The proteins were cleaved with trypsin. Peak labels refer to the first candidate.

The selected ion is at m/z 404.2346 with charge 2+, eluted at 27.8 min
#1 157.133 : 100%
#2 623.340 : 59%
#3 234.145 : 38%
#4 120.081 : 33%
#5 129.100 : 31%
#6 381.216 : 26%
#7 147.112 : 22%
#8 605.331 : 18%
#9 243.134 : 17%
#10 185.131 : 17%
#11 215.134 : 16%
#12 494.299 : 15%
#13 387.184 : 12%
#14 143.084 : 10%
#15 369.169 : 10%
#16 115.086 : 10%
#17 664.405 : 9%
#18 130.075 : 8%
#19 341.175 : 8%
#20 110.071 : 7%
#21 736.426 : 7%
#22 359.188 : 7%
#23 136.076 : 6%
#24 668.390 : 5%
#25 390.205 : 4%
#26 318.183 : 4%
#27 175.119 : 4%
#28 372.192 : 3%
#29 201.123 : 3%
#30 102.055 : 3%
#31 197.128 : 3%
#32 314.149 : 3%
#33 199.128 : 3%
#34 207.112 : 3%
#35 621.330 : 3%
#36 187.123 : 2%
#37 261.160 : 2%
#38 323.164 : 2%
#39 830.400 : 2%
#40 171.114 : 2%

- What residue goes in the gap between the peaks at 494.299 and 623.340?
  Here the gap is 129.041, a match for glutamate (E) with its residue mass of 129.043.

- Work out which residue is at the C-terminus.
  K = lysine.

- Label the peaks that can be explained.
  147.112 y1 | 234.145 y2 | 381.216 y3 | 494.299 y4 | 623.340 y5 | 736.426 y6 | 185.131 b2 | 605.331 y5-H2O | 157.133 a2 | 243.134 internal IE | 261.160 internal LF | 372.192 internal ELF-H2O | 390.205 internal ELF | 102.055 Imm-E | 120.081 Imm-F

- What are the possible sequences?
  {"AIELFSK": 0.99}

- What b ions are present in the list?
  b2.

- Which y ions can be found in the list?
  y1, y2, y3, y4, y5 and y6.